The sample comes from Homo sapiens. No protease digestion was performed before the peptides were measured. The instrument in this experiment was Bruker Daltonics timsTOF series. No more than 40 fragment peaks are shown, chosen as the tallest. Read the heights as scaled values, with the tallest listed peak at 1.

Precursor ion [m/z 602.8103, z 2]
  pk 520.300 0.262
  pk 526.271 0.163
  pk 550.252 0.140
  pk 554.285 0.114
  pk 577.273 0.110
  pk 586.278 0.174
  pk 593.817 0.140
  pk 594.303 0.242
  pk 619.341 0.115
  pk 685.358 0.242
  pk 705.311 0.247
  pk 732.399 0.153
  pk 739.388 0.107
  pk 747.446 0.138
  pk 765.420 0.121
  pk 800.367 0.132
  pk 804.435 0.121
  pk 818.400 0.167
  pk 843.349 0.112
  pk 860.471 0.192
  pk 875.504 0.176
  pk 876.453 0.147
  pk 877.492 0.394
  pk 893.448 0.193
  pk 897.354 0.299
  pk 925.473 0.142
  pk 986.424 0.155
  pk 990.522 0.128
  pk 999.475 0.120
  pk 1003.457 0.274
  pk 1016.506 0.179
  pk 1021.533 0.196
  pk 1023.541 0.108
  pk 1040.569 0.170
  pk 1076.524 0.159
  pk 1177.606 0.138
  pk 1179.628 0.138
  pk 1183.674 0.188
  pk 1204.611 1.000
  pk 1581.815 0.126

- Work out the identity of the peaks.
  1204.611 -> prec, 877.492 -> b(7)-NH3, 685.358 -> y(5), 594.303 -> prec-NH3++, 586.278 -> y(4), 1076.524 -> y(8), 593.817 -> prec-H2O++, 747.446 -> b(6), 800.367 -> y(6), 619.341 -> b(5), 1023.541 -> b(8)

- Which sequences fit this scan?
  1. KYLDVKFEY [0.99]

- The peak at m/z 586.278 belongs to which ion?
  m/z 586.278: y(4), the last 4 residues (KFEY), charge 1+.

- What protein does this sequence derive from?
  PRKCA-binding protein (PICK1, Q9NRD5), residues 252 to 260.

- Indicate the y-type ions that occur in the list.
  y4, y5, y6 and y8.